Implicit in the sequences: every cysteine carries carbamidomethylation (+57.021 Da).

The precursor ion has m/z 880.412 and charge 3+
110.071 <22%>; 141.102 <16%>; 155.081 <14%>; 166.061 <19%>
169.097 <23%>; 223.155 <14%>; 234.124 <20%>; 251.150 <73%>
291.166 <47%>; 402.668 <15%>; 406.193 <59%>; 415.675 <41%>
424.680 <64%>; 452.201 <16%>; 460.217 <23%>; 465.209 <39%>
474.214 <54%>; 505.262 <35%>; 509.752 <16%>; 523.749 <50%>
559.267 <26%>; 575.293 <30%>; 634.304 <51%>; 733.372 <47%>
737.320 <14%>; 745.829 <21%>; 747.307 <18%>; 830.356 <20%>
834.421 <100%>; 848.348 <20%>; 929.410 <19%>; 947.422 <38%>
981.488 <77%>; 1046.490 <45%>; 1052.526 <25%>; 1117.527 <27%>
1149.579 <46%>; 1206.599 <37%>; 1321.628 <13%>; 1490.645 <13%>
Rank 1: LHDEDHTVVASNN[+0.9840]GPAFTVEVDGSK
Match confidence: strong, 95%
Modifications: deamidation on N13
Formula: C112H171N31O43
Calculated mass: 2638.2147 Da
Intensity explained: 90%
Source protein: Propionyl-CoA carboxylase alpha chain, mitochondrial (Pcca, Q91ZA3)
Taxon: Mus musculus
Precursor neutral mass: 2638.214 Da
Order not shown by the fragments: L1-H2, D3-H6, S11-N12, G23-K25
Peak annotations: 110.071 Imm-H; 141.102 internal-PA-CO; 155.081 internal-GP; 169.097 internal-PA; 223.155 a2; 251.150 b2; 291.166 y3; 406.193 y4; 415.675 b7-H2O++; 424.680 b7++; 465.209 b8-H2O++; 474.214 b8++; 505.262 y5; 523.749 b9++; 559.267 b10++; 575.293 y11++; 634.304 y6; 733.372 y7; 737.320 b14-NH3++; 745.829 b14++; 747.307 b6; 834.421 y8; 848.348 b7; 929.410 b8-H2O; 947.422 b8; 981.488 y9; 1046.490 b9; 1052.526 y10; 1117.527 b10; 1149.579 y11; 1206.599 y12; 1321.628 y13; 1490.645 b14

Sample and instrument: Organism(s): Mus musculus. Sample details: material: brain lysate; extract: RNA pulldown eluate (biotin elution). Protein cleavage by trypsin. Instrument = Q Exactive HF.